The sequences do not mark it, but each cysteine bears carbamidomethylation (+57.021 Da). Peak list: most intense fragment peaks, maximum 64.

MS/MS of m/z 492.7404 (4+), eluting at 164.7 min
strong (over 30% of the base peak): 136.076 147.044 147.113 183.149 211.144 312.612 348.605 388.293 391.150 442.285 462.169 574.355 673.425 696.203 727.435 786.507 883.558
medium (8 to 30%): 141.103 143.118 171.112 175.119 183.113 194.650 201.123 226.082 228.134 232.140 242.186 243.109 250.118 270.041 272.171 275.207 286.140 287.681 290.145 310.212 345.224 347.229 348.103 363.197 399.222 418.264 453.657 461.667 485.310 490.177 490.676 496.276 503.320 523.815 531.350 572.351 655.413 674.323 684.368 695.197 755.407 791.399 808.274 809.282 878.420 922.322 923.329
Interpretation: NQGGLGDINYPLVADLKK + an iron(III) ion in place of three protons (+52.911 Da) (site open) (90%)
Annotated peaks:
ion	m/z
Y immonium	136.076
GL-CO internal	143.118
y1	147.113
GL internal	171.112
PL-CO internal	183.149
y3(2+)	194.650
PL internal	211.144
b2-NH3	226.082
IN internal	228.134
LK internal	242.186
b2	243.109
y2	275.207
VAD internal	286.140
y5(2+)	287.681
PLV internal	310.212
y3	388.293
LVAD internal	399.222
y8(2+)	442.285
y4-H2O	485.310
PLVAD internal	496.276
y4	503.320
y9(2+)	523.815
y5	574.355
y6-H2O	655.413
y6	673.425
b7	695.197
y7	786.507
b8	808.274
y8	883.558
b9	922.322

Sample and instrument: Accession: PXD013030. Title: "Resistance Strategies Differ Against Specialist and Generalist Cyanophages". Recorded for this sample: organism: Synechococcus; treatment: cyanophage infection. The protease used was trypsin. Run on Q Exactive, fragmented with HCD.